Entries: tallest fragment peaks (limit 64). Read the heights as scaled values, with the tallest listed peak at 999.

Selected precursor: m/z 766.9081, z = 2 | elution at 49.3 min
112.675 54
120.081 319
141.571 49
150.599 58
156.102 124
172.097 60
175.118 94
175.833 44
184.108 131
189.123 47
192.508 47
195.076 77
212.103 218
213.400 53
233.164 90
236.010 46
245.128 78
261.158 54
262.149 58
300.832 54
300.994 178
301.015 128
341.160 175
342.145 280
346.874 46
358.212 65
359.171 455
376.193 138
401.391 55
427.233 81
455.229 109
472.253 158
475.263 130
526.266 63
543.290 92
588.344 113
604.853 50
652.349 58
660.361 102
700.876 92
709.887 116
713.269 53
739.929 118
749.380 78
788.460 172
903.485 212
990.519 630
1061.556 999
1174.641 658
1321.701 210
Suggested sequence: NPFLASDK[Lactyl]LVNSR, 0.90
Theoretical neutral mass: 1531.7995 Da | Intensity explained: 80% | Protein: Sodium/potassium-transporting ATPase subunit alpha (LOC113210068, A0A6J1SYY3) | Position in protein: 820-832 | Observed mass: 1531.802 Da | Residues whose order the peaks leave open: none
Fragment annotation: 1061.556 = y9, 1174.641 = y10, 990.519 = y8, 359.171 = b3, 120.081 = immonium F, 342.145 = b3-NH3, 212.103 = b2, 903.485 = y7, 1321.701 = y11, 341.160 = b3-H2O, 788.460 = y6, 472.253 = b4, 376.193 = y3, 184.108 = a2, 475.263 = y4, 709.887 = y12^2, 588.344 = y5, 455.229 = b4-NH3, 175.118 = y1, 700.876 = y12-H2O^2, 543.290 = b5, 233.164 = int. FL-CO, 245.128 = int. PF, 195.076 = b2-NH3, 358.212 = int. PFL, 526.266 = b5-NH3, 652.349 = y11-H2O^2, 262.149 = y2, 261.158 = int. FL

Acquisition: The analysed material came from Frankliniella sp. BIOUG14947-G11. Experimental condition: material: whole insect; extract: anti-lactyllysine immunoaffinity enrichment. The proteins underwent trypsin digestion. These are HCD spectra acquired on Q Exactive HF.